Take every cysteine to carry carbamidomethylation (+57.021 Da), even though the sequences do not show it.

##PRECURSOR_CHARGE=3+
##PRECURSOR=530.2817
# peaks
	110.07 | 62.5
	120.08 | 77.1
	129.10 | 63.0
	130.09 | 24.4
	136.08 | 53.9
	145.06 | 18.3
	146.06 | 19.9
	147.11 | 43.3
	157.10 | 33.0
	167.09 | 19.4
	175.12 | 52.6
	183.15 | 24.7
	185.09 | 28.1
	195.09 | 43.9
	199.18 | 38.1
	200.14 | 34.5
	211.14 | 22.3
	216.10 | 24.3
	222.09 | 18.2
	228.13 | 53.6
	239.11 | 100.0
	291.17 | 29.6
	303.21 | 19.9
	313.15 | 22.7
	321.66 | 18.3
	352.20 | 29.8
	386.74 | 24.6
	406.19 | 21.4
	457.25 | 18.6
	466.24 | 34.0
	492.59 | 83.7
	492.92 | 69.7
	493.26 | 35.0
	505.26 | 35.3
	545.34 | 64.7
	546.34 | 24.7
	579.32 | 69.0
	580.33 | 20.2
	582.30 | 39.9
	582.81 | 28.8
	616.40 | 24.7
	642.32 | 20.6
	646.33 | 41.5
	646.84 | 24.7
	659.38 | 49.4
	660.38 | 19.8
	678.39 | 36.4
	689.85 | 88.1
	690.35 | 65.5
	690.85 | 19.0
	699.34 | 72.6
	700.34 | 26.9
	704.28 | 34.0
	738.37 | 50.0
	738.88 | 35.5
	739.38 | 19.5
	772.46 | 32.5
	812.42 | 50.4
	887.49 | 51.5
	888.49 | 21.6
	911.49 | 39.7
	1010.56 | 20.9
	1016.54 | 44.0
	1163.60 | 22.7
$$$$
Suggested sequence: IPDSIAVIQQLS[Phospho]PK (prob. 80%)
Neutral mass: 1587.823 Da
Peaks accounted for: 129.10 = y1-H2O+; 147.11 = y1+; 183.15 = a2+; 211.14 = b2+; 313.15 = y3-H3PO4+; 689.85 = y12++; 738.37 = y13++

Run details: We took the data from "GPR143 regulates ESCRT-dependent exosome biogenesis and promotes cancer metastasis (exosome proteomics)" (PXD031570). Taxon: Homo sapiens. Recorded for this sample: strain: MCF7; material: exosomes. Spectrometer: Q Exactive. Fragments were measured at unit resolution, so match them within 0.5 m/z.